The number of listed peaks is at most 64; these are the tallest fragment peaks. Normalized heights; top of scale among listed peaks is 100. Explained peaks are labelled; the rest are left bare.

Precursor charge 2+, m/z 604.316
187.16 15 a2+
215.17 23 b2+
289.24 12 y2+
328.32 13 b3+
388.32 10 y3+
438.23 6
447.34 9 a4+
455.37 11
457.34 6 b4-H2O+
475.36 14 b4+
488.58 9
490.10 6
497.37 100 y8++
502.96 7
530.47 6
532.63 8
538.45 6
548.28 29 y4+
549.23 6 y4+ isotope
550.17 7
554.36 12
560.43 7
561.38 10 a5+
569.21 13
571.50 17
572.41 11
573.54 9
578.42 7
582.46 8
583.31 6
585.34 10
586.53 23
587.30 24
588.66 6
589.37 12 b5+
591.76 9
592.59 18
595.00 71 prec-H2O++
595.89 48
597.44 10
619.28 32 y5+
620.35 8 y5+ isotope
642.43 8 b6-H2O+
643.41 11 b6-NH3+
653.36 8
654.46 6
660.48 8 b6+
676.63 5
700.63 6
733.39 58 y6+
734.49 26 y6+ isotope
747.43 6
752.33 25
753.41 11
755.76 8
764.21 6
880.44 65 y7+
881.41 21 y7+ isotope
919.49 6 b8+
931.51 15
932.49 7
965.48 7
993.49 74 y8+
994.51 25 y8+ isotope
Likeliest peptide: TILFNAC[Carbamidomethyl]VNR (confidence 99%)
Mods: carbamidomethylation on C7 | Formula: C52H86N16O15S | Bond coverage: 7 of 9

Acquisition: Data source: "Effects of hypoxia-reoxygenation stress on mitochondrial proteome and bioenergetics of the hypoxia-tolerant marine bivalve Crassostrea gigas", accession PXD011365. The sample was sourced from Magallana gigas. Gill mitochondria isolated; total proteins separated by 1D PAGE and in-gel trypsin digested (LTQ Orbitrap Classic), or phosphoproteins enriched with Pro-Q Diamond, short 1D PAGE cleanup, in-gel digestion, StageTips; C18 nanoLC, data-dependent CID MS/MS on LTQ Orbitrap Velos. enzyme=trypsin. Fragment m/z values are accurate only to about 0.5.